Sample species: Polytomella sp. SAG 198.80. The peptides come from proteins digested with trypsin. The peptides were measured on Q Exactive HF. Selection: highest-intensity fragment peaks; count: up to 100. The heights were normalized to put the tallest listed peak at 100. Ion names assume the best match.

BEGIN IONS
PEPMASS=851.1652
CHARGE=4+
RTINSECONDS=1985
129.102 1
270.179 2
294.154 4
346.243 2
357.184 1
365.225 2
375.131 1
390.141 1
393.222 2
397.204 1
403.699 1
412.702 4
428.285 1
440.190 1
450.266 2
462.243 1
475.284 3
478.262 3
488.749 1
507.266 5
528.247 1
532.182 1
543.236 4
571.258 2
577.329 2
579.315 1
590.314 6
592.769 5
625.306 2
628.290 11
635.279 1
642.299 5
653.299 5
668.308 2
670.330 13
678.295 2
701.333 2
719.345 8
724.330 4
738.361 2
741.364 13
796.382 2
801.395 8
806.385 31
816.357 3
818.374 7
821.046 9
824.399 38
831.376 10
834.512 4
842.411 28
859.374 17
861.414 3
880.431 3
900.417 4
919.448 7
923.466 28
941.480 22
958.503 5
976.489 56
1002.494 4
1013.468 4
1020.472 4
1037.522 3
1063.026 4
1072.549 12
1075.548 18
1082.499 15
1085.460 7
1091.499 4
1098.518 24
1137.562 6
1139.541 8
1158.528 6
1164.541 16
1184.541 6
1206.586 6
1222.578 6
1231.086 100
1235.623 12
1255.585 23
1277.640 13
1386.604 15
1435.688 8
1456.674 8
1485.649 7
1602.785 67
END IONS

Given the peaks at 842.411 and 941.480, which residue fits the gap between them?
That is a gap of 99.069, so it matches valine (V) (residue mass 99.068).

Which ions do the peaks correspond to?
346.243 -> y3 | 475.284 -> y4 | 590.314 -> y5 | 719.345 -> y6 | 806.385 -> y7 | 403.699 -> y7(2+) | 976.489 -> y9 | 488.749 -> y9(2+) | 1075.548 -> y10 | 1206.586 -> y11 | 1277.640 -> y12 | 1602.785 -> y15 | 1002.494 -> y18(2+) | 1082.499 -> y19(2+) | 1231.086 -> y22(2+) | 821.046 -> y22(3+) | 294.154 -> b3 | 393.222 -> b4 | 507.266 -> b5 | 670.330 -> b6 | 741.364 -> b7 | 842.411 -> b8 | 941.480 -> b9 | 900.417 -> b16(2+) | 1013.468 -> b18(2+) | 1063.026 -> b19(2+) | 1098.518 -> b20(2+) | 701.333 -> y6-18 | 861.414 -> y16-18(2+) | 1222.578 -> y22-17(2+) | 653.299 -> b6-17 | 724.330 -> b7-17 | 824.399 -> b8-18 | 412.702 -> b8-18(2+) | 923.466 -> b9-18 | 462.243 -> b9-18(2+) | 129.102 -> a2 | 365.225 -> a4 | 270.179 -> int VGL | 397.204 -> int PEVA | 528.247 -> int PEVAM

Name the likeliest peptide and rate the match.
1. VGHVNYATVPSIC[+57.0215]YTHPEVAMVGLSEDEAKK (99%)